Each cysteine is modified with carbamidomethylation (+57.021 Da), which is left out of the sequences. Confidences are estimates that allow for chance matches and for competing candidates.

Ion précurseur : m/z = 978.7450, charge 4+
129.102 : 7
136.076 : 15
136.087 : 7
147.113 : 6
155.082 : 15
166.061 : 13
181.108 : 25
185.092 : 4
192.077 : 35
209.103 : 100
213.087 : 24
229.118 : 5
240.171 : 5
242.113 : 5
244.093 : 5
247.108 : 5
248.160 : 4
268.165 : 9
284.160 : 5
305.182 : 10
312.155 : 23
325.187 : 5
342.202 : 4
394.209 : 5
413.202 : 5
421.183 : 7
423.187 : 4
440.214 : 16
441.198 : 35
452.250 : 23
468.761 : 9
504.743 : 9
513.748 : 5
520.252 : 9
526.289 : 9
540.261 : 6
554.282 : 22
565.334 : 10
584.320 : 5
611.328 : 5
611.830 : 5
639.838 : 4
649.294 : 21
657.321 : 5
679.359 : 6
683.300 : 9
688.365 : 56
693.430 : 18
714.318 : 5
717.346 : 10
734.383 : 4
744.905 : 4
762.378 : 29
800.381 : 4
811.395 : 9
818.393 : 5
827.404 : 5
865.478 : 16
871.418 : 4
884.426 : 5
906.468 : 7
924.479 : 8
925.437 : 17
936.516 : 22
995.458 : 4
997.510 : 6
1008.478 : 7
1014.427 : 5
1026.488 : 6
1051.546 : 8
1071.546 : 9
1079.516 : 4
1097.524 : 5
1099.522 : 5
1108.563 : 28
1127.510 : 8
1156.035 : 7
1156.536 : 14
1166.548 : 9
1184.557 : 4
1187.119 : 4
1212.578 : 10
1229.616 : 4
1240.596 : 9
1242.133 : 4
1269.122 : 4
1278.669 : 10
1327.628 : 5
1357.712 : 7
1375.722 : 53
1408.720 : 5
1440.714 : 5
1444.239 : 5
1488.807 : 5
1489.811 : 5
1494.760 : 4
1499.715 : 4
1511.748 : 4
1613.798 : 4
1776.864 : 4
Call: AHPDVELYTASIDQGLNEHGYIIPGLGDAGDKIFGTK
Chance of being right: 0.99
Other possibilities: nothing close
Modifications: none
Molecular formula: C175H267N45O57
Theoretical neutral mass: 3910.9377 Da
Error: +3.4 ppm
Cleavages seen: 24 of 36
Protein match: Uracil phosphoribosyltransferase (upp, P0A8F2)
Annotation: 209.103 (b2); 688.365 (y14²⁺); 1375.722 (y14); 441.198 (internal PDVE); 762.378 (b7); 1108.563 (y11); 181.108 (a2); 213.087 (internal PD); 452.250 (y4); 312.155 (internal PDV); 936.516 (y9); 554.282 (internal PDVEL); 649.294 (b6); 693.430 (y6); 925.437 (b8); 440.214 (internal PGLGD); 865.478 (y8); 155.082 (internal PG); 136.076 (immonium Y); 1156.536 (b21²⁺ isotope); 1278.669 (y13); 305.182 (y3); 1212.578 (b22²⁺); 565.334 (y5); 717.346 (internal PDVELY); 268.165 (internal IPG); 520.252 (b5); 468.761 (y9²⁺); 1166.548 (b11-H2O); 504.743 (b9-H2O²⁺); 1051.546 (y10); 421.183 (b4); 1156.035 (b21²⁺); 129.102 (y1-H2O); 1357.712 (y14-H2O); 1008.478 (b9-H2O); 679.359 (y14-H2O²⁺); 540.261 (b10-H2O²⁺); 1026.488 (b9); 147.113 (y1); 1489.811 (y15 isotope); 229.118 (internal VE); 513.748 (b9²⁺); 611.830 (y12²⁺ isotope); 244.093 (internal DQ); 611.328 (y12²⁺); 1488.807 (y15); 325.187 (internal PGLG); 1097.524 (b10); 1184.557 (b11); 1079.516 (b10-H2O); 639.838 (y13²⁺); 1269.122 (b23²⁺); 744.905 (y15²⁺); 734.383 (a7); 423.187 (internal YTAS); 342.202 (internal VEL); 1242.133 (y24-NH3²⁺); 248.160 (y2); 185.092 (internal PD-CO)

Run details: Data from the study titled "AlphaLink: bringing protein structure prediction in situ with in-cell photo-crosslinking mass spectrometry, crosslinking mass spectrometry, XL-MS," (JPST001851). The origin of the sample is Escherichia coli. Sample conditions: run type: fraction series; strain: K12; material: cells; treatment: photo-leucine labelling and in-cell UV crosslinking; dose: 0.75 mM photo-leucine; time: 22 h growth; medium: M9 minimal medium with 0.2% glucose; extract: membrane fraction, crosslinked peptides enriched by SCX and SEC; fraction: SCX20_SEC6. Enzyme used for proteolysis: trypsin. Instrument of acquisition: Orbitrap Fusion Lumos.